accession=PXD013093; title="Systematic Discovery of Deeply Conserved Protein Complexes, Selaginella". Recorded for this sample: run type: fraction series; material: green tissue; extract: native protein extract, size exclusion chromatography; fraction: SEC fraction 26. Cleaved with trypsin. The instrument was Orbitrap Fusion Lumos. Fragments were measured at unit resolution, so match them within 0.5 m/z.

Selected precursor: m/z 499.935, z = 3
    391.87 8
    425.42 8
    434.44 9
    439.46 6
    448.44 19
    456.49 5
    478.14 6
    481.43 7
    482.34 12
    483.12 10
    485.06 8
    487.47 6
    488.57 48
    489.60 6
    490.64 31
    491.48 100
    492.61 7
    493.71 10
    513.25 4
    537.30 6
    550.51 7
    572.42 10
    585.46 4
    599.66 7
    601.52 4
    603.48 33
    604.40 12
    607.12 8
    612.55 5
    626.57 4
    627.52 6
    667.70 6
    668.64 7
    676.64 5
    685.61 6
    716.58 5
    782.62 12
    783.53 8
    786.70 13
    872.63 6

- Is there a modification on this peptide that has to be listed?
  None to report.

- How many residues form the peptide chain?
  It has 13 residues.

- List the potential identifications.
  1. KVLDPDNINENVK (prob. 0.99)

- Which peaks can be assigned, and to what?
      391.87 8 b_7^2+
    425.42 8 ?
    434.44 9 ?
    439.46 6 ?
    448.44 19 b_8^2+
    456.49 5 b_4
    478.14 6 ?
    481.43 7 ?
    482.34 12 ?
    483.12 10 ?
    485.06 8 ?
    487.47 6 ?
    488.57 48 ?
    489.60 6 ?
    490.64 31 ?
    491.48 100 ?
    492.61 7 ?
    493.71 10 ?
    513.25 4 ?
    537.30 6 ?
    550.51 7 ?
    572.42 10 ?
    585.46 4 y_5-18
    599.66 7 ?
    601.52 4 ?
    603.48 33 y_5
    604.40 12 y_5 13C
    607.12 8 ?
    612.55 5 ?
    626.57 4 ?
    627.52 6 ?
    667.70 6 ?
    668.64 7 b_6
    676.64 5 ?
    685.61 6 y_12^2+
    716.58 5 y_6
    782.62 12 b_7
    783.53 8 ?
    786.70 13 ?
    872.63 6 ?

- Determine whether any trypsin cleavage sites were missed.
  n = 1; after K1.

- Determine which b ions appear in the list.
  b4, b6, b7 and b8.

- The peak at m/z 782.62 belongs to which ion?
  m/z: 782.62 | Ion: b_7 | Description: the first 7 residues (KVLDPDN), charge 1+

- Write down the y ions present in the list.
  y5, y6 and y12.